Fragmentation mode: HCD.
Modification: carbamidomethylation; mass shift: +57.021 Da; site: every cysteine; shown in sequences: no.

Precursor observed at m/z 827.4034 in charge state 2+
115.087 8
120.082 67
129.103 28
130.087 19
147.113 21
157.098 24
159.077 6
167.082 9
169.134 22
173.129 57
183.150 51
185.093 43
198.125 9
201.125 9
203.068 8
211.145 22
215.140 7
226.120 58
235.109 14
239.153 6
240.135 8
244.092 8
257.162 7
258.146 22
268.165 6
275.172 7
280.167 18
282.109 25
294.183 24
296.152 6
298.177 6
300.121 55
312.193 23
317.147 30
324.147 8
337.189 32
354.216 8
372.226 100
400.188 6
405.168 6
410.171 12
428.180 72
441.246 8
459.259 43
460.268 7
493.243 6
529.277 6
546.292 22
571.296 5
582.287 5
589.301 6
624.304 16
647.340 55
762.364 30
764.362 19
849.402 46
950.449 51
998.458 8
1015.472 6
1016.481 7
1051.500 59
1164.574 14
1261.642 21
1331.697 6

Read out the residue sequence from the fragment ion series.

In neutral form, the 2+ precursor at m/z 827.4034 has a mass of 1652.792 Da.

y ladder from the C-terminus, baseline water + proton = 19.018:
y1 147.113: +128.095 = K
y2 275.172: +128.059 = Q
y3 372.226: +97.054 = P
y4 459.259: +87.033 = S
y5 546.292: +87.033 = S
y6 647.340: +101.048 = T
y7 762.364: +115.024 = D
y8 849.402: +87.038 = S
y9 950.449: +101.047 = T
y10 1051.500: +101.051 = T
y11 1164.574: +113.074 = L/I
y12 1261.642: +97.068 = P
Step from the final y ion to the whole peptide (MH+): 392.16 = a stretch of undetermined residues

These singly charged ions give only part of the sequence: [gap 392.16]PLTTSDTSSPQK. I and L are not distinguished.

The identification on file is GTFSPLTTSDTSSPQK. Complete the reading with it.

- GTFS: calculated 392.170, observed 392.16
Whole peptide: calculated 1652.789 Da, measured 1652.792.

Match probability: 99%
Fragment assignments: 120.082 = Imm-F, 129.103 = y1-H2O, 130.087 = y1-NH3, 147.113 = y1, 157.098 = int SP-CO, 159.077 = b2, 167.082 = int SP-H2O, 183.150 = int PL-CO, 185.093 = int SP, 198.125 = int PQ-CO, 203.068 = int SD, 211.145 = int PL, 215.140 = int LT, 226.120 = int PQ, 235.109 = int FS, 257.162 = y2-H2O, 258.146 = y2-NH3, 275.172 = y2, 280.167 = int SPL-H2O, 294.183 = int PLT-H2O, 298.177 = int SPL, 312.193 = int PLT, 354.216 = y3-H2O, 372.226 = y3, 400.188 = int SSPQ, 441.246 = y4-H2O, 459.259 = y4, 546.292 = y5, 647.340 = y6, 762.364 = y7, 849.402 = y8, 950.449 = y9, 1051.500 = y10, 1164.574 = y11, 1261.642 = y12